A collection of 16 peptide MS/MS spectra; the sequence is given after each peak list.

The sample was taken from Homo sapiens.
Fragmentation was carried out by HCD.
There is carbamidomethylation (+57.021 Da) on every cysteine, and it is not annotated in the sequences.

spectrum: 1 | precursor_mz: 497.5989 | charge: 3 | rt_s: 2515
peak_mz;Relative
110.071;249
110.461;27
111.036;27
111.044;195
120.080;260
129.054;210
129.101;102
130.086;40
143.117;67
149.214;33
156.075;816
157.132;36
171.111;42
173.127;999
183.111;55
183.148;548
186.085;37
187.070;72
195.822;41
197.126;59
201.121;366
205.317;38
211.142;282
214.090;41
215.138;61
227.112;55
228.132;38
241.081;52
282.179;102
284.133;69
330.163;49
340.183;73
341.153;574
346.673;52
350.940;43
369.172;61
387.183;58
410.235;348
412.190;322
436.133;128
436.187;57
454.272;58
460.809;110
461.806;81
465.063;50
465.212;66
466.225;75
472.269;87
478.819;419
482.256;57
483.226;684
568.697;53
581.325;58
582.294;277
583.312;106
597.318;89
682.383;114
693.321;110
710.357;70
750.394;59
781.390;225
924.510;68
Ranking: {"SLEGIPLAQVAAGGAH": 0.99}
Intensity explained: 69%
Explained peaks: immonium H at 110.07, internal GI-CO at 143.12, y1 at 156.08, internal GI at 171.11, a2 at 173.13, b2-H2O at 183.11, internal IP-CO at 183.15, internal AGG at 186.09, internal EG at 187.07, b2 at 201.12, internal IP at 211.14, y2 at 227.11, internal QV at 228.13, internal PLA at 282.18, y3 at 284.13, b3 at 330.16, y4 at 341.15, b4-H2O at 369.17, b4 at 387.18, internal PLAQ at 410.24, y5 at 412.19, b5-H2O at 482.26, y6 at 483.23, y7 at 582.29, b6 at 597.32, y8-NH3 at 693.32, y8 at 710.36, y9 at 781.39

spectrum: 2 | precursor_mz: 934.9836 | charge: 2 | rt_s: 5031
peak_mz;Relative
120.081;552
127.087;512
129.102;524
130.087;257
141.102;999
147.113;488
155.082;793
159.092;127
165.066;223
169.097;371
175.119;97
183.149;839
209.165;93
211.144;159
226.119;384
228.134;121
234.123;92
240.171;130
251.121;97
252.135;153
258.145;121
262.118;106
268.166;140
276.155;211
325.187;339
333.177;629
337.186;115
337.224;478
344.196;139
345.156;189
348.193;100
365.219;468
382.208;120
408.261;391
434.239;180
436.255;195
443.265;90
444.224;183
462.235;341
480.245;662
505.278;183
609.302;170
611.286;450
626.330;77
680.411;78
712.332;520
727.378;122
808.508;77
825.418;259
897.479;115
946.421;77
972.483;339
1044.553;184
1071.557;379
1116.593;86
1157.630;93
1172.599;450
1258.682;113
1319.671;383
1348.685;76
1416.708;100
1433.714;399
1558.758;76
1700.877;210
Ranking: {"APGPINFTVFLTMFGEK": 0.99}
Intensity explained: 82%
Explained peaks: immonium F at 120.08, internal PG-CO at 127.09, y1-H2O at 129.10, y1-NH3 at 130.09, a2 at 141.10, y1 at 147.11, internal PG at 155.08, b2 at 169.10, internal PI-CO at 183.15, internal PI at 211.14, b3 at 226.12, internal IN at 228.13, internal NF-CO at 234.12, internal PGP at 252.14, y2-H2O at 258.15, internal NF at 262.12, internal GPI at 268.17, y2 at 276.16, internal PIN at 325.19, y3 at 333.18, internal FTV at 348.19, internal PGPI at 365.22, internal GPIN at 382.21, a5 at 408.26, b5 at 436.26, y4-H2O at 462.24, y4 at 480.25, y5 at 611.29, internal PGPINF at 626.33, y6 at 712.33, y7 at 825.42, b9 at 897.48, y8 at 972.48, b10 at 1044.55, y9 at 1071.56, b11 at 1157.63, y10 at 1172.60, b12 at 1258.68, y11 at 1319.67, y12 at 1433.71, y15 at 1700.88

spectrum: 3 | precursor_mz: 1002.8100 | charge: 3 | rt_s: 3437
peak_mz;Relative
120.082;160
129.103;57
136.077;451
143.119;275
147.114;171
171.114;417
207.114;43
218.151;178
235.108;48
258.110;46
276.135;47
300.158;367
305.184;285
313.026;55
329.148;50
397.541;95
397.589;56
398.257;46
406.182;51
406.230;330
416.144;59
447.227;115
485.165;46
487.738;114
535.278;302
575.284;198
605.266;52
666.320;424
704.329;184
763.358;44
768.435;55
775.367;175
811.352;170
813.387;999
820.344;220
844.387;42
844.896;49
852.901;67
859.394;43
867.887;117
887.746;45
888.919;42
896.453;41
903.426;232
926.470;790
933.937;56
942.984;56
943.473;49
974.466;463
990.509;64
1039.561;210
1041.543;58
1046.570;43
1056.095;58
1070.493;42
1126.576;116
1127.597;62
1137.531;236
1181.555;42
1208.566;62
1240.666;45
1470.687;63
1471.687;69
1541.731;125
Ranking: {"[Acetyl]-KRAVDFQEAQSYADDNSLLFMETSAK": 0.90}
Intensity explained: 61%
Explained peaks: immonium F at 120.08, y1-H2O at 129.10, immonium Y at 136.08, a1 at 143.12, y1 at 147.11, b1 at 171.11, internal YA-CO at 207.11, y2 at 218.15, internal YA at 235.11, internal QE at 258.11, internal FQ at 276.14, y3 at 305.18, internal QEA at 329.15, b3 at 398.26, y4 at 406.23, internal ADDN at 416.14, y5 at 535.28, y6 at 666.32, y7 at 813.39, y15-NH3 2+ at 844.39, y15-NH3 2+ isotope at 844.90, y15 2+ at 852.90, y8 at 926.47, y9 at 1039.56, y10 at 1126.58, y13 at 1470.69, y13 isotope at 1471.69, y14 at 1541.73

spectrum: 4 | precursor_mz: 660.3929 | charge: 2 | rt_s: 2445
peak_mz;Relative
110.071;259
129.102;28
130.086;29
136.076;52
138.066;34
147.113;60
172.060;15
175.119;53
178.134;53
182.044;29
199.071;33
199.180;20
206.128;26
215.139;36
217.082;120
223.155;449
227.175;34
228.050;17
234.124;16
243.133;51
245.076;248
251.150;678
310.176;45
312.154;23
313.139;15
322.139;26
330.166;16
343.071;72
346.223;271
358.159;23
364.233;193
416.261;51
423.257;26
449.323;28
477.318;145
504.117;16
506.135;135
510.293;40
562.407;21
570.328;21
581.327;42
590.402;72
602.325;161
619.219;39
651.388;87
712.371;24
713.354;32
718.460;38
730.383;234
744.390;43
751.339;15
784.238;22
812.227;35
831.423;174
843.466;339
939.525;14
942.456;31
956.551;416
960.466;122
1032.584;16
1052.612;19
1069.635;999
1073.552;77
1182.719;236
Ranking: {"HLLLLQGEQLR": 0.99}
Intensity explained: 72%
Explained peaks: immonium H at 110.07, y1 at 175.12, internal LL-CO at 199.18, a2 at 223.16, internal LL at 227.18, b2 at 251.15, b3-H2O at 346.22, b3 at 364.23, y3 at 416.26, a4 at 449.32, b4 at 477.32, a5 at 562.41, b5 at 590.40, y5 at 602.33, precursor-H2O 2+ at 651.39, y6-H2O at 712.37, y6-NH3 at 713.35, b6 at 718.46, y6 at 730.38, y7 at 843.47, y8-NH3 at 939.53, y8 at 956.55, b9 at 1032.58, y9-NH3 at 1052.61, y9 at 1069.64, y10 at 1182.72

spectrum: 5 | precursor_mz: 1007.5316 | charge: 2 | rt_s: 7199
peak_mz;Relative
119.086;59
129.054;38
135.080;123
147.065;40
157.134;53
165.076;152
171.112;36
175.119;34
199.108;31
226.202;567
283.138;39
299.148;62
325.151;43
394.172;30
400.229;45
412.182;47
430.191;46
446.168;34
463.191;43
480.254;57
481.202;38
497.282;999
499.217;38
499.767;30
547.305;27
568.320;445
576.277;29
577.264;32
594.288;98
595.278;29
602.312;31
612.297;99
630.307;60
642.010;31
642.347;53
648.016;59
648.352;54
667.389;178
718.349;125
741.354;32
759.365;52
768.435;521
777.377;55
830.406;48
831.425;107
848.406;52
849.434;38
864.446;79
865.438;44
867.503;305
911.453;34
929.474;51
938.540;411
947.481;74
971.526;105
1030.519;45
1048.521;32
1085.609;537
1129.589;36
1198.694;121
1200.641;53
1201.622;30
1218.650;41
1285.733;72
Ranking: {"[Carbamyl]-AGKSSGPTSLFAVTVAPPGAR": 0.90}
Intensity explained: 56%
Explained peaks: internal AV at 171.11, y1 at 175.12, internal PT at 199.11, b3-NH3 at 283.14, y4 at 400.23, y5-NH3 at 480.25, y5 at 497.28, y6 at 568.32, y7 at 667.39, y8 at 768.44, y9 at 867.50, b10-H2O at 911.45, b10 at 929.47, y10 at 938.54, y11 at 1085.61, y12 at 1198.69, y13 at 1285.73

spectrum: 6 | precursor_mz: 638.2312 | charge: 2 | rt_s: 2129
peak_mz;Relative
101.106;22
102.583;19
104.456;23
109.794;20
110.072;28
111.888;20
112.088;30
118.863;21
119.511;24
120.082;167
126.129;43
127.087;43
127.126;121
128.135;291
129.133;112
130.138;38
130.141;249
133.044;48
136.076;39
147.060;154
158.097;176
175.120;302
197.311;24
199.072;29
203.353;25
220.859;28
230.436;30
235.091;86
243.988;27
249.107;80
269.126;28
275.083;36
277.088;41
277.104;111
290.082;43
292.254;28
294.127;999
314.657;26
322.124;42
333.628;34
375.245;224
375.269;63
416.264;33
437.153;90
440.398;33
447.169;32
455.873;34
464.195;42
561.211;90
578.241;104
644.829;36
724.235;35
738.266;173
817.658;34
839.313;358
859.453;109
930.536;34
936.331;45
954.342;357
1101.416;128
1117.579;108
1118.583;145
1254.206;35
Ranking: {"[Carbamyl]-MFDTCNCER": 0.99}
Intensity explained: 54%
Explained peaks: immonium R-NH3 at 112.09, immonium F at 120.08, immonium C(cam) at 133.04, a1 at 147.06, y1 at 175.12, internal CN at 275.08, internal CE at 290.08, a2 at 294.13, b2 at 322.12, b3 at 437.15, y3-NH3 at 447.17, y3 at 464.20, y4-NH3 at 561.21, y4 at 578.24, y5 at 738.27, y6 at 839.31, y7-H2O at 936.33, y7 at 954.34, y8 at 1101.42

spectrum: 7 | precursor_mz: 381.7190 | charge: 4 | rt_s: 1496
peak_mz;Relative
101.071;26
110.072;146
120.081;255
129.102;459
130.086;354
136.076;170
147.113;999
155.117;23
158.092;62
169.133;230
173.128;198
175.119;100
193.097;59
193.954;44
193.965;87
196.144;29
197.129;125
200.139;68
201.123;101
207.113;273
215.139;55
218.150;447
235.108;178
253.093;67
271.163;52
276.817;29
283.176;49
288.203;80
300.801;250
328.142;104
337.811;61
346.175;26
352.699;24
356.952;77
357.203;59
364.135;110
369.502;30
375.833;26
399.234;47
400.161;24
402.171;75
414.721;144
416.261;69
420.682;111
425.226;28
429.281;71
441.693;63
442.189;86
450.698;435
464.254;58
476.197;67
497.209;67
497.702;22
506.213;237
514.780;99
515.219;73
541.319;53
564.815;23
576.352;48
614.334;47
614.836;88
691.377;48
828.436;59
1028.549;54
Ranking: {"VPVTVTVHDFPGKK": 0.99}
Intensity explained: 45%
Explained peaks: immonium H at 110.07, immonium F at 120.08, y1-H2O at 129.10, y1-NH3 at 130.09, y1 at 147.11, a2 at 169.13, b2 at 197.13, y7 3+ at 276.82, internal PGK at 283.18, y13 4+ at 356.95, y13 4+ isotope at 357.20, internal HDF at 400.16, y7 2+ at 414.72, y4 at 429.28, y8 2+ at 464.25, y9 2+ at 514.78, y5 at 576.35, y11 2+ at 614.84, y6 at 691.38, y7 at 828.44, y9 at 1028.55

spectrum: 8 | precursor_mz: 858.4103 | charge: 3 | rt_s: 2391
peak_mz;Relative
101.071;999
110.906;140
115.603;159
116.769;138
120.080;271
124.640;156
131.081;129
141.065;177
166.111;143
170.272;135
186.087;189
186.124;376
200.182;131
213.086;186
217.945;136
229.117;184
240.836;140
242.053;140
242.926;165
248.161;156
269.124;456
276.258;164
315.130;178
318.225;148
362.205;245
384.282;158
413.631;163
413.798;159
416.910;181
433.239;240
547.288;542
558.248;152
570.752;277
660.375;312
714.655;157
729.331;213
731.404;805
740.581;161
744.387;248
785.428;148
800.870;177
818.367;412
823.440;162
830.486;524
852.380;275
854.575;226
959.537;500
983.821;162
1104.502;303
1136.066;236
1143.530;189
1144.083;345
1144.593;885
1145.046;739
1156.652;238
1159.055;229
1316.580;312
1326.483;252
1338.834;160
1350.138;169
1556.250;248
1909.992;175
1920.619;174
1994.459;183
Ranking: {"ASQPSSFHDFPDLGQEVALNANTK": 0.90}
Intensity explained: 38%
Explained peaks: immonium Q at 101.07, immonium F at 120.08, a2 at 131.08, b2-H2O at 141.07, y2 at 248.16, b3-H2O at 269.12, internal GQE at 315.13, y3 at 362.21, y4 at 433.24, y5 at 547.29, b6 at 558.25, y6 at 660.38, y7 at 731.40, y8 at 830.49, y11 at 1144.59, b12 at 1316.58

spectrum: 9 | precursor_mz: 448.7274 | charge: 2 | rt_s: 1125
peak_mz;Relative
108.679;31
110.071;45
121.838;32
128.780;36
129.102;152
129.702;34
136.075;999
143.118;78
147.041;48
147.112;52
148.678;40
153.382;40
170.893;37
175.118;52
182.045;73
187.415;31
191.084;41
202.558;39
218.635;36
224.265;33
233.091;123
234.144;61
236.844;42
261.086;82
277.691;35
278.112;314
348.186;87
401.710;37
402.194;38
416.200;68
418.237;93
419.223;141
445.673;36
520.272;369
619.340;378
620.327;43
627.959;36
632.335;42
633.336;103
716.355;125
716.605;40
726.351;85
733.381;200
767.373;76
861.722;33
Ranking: {"YNVTANSK": 0.99}
Intensity explained: 65%
Explained peaks: y1-H2O at 129.10, immonium Y at 136.08, y1 at 147.11, y2 at 234.14, b2-NH3 at 261.09, b2 at 278.11, y3 at 348.19, y4-NH3 at 402.19, y4 at 419.22, y5 at 520.27, y6 at 619.34, y7-NH3 at 716.36, y7 at 733.38

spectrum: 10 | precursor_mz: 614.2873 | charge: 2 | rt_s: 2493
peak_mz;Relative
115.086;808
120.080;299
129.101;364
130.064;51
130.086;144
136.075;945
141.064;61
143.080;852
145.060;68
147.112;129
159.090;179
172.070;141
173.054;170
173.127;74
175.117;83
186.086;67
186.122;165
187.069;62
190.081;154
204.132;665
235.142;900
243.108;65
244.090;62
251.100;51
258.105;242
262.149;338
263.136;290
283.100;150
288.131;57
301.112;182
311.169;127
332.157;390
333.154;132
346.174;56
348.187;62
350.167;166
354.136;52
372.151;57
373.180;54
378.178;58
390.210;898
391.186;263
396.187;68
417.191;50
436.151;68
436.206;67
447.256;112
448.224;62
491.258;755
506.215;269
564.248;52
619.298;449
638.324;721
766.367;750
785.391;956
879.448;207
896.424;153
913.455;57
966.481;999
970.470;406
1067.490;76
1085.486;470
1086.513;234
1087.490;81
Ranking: {"AADGQFFTWGK": 0.99}
Intensity explained: 55%
Explained peaks: a2 at 115.09, immonium F at 120.08, y1-H2O at 129.10, y1-NH3 at 130.09, b2 at 143.08, internal DG-CO at 145.06, y1 at 147.11, immonium W at 159.09, internal DG at 173.05, internal GQ at 186.09, y2-H2O at 186.12, internal AD at 187.07, y2 at 204.13, internal ADG at 244.09, b3 at 258.11, internal TW at 288.13, internal DGQ at 301.11, internal GQF at 333.15, internal ADGQ at 372.15, y3-NH3 at 373.18, internal FFT-H2O at 378.18, y3 at 390.21, internal FFT at 396.19, y7-H2O 2+ at 448.22, y4 at 491.26, y5 at 638.32, y6 at 785.39, y7-NH3 at 896.42, y7 at 913.46, y8 at 970.47, y9-H2O at 1067.49, y9 at 1085.49

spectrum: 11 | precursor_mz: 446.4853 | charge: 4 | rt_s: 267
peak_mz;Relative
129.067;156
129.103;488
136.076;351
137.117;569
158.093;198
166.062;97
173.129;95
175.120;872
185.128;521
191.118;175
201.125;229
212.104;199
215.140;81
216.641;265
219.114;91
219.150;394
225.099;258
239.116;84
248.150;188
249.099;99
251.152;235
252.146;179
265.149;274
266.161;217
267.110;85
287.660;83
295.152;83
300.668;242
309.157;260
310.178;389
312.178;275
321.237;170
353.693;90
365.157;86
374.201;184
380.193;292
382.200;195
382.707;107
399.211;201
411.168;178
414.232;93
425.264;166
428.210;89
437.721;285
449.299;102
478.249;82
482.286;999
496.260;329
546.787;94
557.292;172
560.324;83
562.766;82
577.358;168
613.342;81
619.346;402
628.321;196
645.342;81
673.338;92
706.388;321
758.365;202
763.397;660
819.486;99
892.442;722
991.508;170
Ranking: {"HKPPNAFVEGSHGIHR": 0.98}
Intensity explained: 57%
Explained peaks: y1-NH3 at 158.09, y1 at 175.12, internal AF-CO at 191.12, internal PN at 212.10, internal AF at 219.11, internal SH at 225.10, b2-H2O at 248.15, internal IH at 251.15, b2 at 266.16, b5 2+ at 287.66, y2-NH3 at 295.15, internal PPN at 309.16, y5 2+ at 310.18, y2 at 312.18, y6 2+ at 353.69, y10 3+ at 380.19, y7 2+ at 382.20, y3 at 425.26, y8-H2O 2+ at 437.72, y4 at 482.29, y9 2+ at 496.26, b5-NH3 at 557.29, y5 at 619.35, b6-NH3 at 628.32, b6 at 645.34, y6 at 706.39, y7 at 763.40, y8 at 892.44, y9 at 991.51

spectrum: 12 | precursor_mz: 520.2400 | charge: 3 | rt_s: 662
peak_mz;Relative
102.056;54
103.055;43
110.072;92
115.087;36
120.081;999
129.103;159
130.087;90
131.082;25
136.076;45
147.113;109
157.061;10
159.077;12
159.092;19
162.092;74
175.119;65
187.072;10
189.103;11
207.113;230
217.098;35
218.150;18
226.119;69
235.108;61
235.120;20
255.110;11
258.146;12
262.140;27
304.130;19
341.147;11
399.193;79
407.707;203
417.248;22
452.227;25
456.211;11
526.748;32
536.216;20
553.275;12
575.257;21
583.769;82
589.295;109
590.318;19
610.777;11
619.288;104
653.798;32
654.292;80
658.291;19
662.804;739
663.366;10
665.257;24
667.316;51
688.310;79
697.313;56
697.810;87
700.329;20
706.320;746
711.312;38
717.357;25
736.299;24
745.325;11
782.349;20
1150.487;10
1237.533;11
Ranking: {"FSSANNRDNTYNR": 0.99}
Intensity explained: 69%
Explained peaks: immonium F at 120.08, internal SA-CO at 131.08, immonium Y at 136.08, internal SA at 159.08, y1 at 175.12, a2 at 207.11, b2-H2O at 217.10, b2 at 235.11, b3-H2O at 304.13, y3 at 452.23, y8 2+ at 526.75, y4 at 553.28, y9-NH3 2+ at 575.26, y9 2+ at 583.77, y10-NH3 2+ at 610.78, y10 2+ at 619.29, y11-H2O 2+ at 653.80, y11-NH3 2+ at 654.29, y11 2+ at 662.80, y5 at 667.32, y12-H2O 2+ at 697.31, y12-NH3 2+ at 697.81, y12 2+ at 706.32, y6 at 782.35

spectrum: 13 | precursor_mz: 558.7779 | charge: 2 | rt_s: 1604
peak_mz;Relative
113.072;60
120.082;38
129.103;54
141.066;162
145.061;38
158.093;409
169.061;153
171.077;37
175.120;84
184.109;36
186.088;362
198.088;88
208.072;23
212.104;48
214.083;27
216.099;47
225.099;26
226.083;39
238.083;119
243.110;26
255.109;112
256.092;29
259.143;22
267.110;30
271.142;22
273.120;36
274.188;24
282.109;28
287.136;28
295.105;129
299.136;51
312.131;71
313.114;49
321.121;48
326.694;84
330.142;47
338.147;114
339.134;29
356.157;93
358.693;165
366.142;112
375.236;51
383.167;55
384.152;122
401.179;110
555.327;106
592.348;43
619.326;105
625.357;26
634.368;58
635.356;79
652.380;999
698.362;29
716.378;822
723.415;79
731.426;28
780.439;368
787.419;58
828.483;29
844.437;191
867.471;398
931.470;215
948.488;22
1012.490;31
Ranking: {"NASGAPPM[Oxidation]TVR": 0.99}
Intensity explained: 77%
Explained peaks: internal SG at 145.06, a2 at 158.09, b2-NH3 at 169.06, y1 at 175.12, b2 at 186.09, internal ASG-H2O at 198.09, internal ASG at 216.10, b3-H2O at 255.11, b3-NH3 at 256.09, b3 at 273.12, y2 at 274.19, internal ASGA at 287.14, b4-H2O at 312.13, b4-NH3 at 313.11, y6-CH4SO 2+ at 326.69, b4 at 330.14, y6 2+ at 358.69, y3 at 375.24, b5-H2O at 383.17, b5-NH3 at 384.15, b5 at 401.18, y5-CH4SO at 555.33, y5 at 619.33, y6-CH4SO at 652.38, y6-H2O at 698.36, y6 at 716.38, y7-CH4SO at 723.42, y8-CH4SO at 780.44, y7 at 787.42, y8 at 844.44, y9-CH4SO at 867.47, y9 at 931.47

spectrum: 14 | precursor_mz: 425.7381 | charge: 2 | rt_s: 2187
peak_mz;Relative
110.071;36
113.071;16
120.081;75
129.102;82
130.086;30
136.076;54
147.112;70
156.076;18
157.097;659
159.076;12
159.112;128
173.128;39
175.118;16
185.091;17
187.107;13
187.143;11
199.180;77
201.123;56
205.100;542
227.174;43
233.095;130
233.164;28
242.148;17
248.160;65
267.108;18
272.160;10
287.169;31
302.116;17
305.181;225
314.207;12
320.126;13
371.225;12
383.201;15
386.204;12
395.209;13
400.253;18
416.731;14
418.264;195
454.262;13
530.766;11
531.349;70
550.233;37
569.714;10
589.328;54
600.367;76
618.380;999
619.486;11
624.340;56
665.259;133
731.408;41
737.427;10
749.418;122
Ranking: {"TMSLLGTK": 0.99}
Intensity explained: 66%
Explained peaks: y1-H2O at 129.10, y1-NH3 at 130.09, y1 at 147.11, internal GT at 159.08, internal LL-CO at 199.18, y4-NH3 2+ at 201.12, a2 at 205.10, internal LL at 227.17, b2 at 233.10, y2 at 248.16, internal LGT at 272.16, y3-H2O at 287.17, b3-H2O at 302.12, y3 at 305.18, internal SLL at 314.21, b3 at 320.13, internal SLLG at 371.23, y4-H2O at 400.25, precursor-H2O 2+ at 416.73, y4 at 418.26, y5 at 531.35, y6-H2O at 600.37, y6 at 618.38, y7-H2O at 731.41, y7 at 749.42

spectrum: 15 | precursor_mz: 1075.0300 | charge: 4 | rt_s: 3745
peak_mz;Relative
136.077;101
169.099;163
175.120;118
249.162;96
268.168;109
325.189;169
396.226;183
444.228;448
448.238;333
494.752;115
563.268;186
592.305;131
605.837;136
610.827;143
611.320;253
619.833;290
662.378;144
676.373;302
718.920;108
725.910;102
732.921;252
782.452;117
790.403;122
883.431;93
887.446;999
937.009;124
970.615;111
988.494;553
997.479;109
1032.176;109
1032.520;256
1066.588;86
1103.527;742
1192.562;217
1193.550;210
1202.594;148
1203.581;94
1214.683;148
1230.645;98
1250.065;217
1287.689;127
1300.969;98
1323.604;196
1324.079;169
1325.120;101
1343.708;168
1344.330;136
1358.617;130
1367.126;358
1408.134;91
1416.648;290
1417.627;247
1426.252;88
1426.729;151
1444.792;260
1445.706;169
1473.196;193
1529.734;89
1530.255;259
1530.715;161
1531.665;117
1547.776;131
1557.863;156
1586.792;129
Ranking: {"APVQSQGSQNKLLLVSFDGFRWNYDQDVDTPNLDAMAR via the M+1 peak": 0.85}
Intensity explained: 66%
Explained peaks: immonium Y at 136.08, b2 at 169.10, y1 at 175.12, b3 at 268.17, internal PVQ at 325.19, b4 at 396.23, y8 2+ at 444.23, y4 at 448.24, y9 2+ at 494.75, y5 at 563.27, b12-H2O 2+ at 610.83, b6 at 611.32, b12 2+ at 619.83, b13 2+ at 676.37, b14 2+ at 732.92, b15 2+ at 782.45, y7 at 790.40, b9 at 883.43, y8 at 887.45, y9 at 988.49, b10 at 997.48, b27 3+ at 1032.18, y10 at 1103.53, y20 2+ at 1192.56, y11 at 1202.59, y21 2+ at 1250.07, y34 3+ at 1300.97, y22 2+ at 1323.60, y23-NH3 2+ at 1358.62, y23 2+ at 1367.13, y24-NH3 2+ at 1408.13, y24 2+ at 1416.65, y25 2+ at 1473.20, y26 2+ at 1529.73, b27 2+ at 1547.78

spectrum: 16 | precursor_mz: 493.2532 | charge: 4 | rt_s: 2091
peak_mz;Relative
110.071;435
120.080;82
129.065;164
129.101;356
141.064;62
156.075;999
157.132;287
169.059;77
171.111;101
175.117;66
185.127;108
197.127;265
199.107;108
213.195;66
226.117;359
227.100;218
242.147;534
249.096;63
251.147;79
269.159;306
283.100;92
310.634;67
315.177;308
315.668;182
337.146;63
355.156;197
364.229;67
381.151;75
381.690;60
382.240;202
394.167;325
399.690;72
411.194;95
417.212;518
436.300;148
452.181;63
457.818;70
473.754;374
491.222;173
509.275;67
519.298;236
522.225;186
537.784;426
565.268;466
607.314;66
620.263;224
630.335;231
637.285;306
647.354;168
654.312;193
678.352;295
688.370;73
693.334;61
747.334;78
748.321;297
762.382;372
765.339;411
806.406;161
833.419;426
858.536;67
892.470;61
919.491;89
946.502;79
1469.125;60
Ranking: {"EGNKPEQIGALADQHIIH": 0.99}
Intensity explained: 63%
Explained peaks: immonium H at 110.07, internal GA at 129.07, y1 at 156.08, internal AL-CO at 157.13, b2-H2O at 169.06, internal IG at 171.11, internal AL at 185.13, internal PE-CO at 199.11, internal PE at 227.10, internal QI at 242.15, y2-H2O at 251.15, y2 at 269.16, b3-H2O at 283.10, y5-NH3 2+ at 315.67, internal PEQ-H2O at 337.15, internal PEQ at 355.16, y3-H2O at 364.23, internal DQH at 381.15, y6 2+ at 381.69, y3 at 382.24, b4-H2O at 411.19, y7 2+ at 417.21, internal ADQH at 452.18, y8 2+ at 473.75, y9 2+ at 509.28, y4 at 519.30, y10 2+ at 537.78, y5-NH3 at 630.34, b6-H2O at 637.29, y5 at 647.35, y6 at 762.38, b7-H2O at 765.34, y7 at 833.42, y16 2+ at 892.47, y8 at 946.50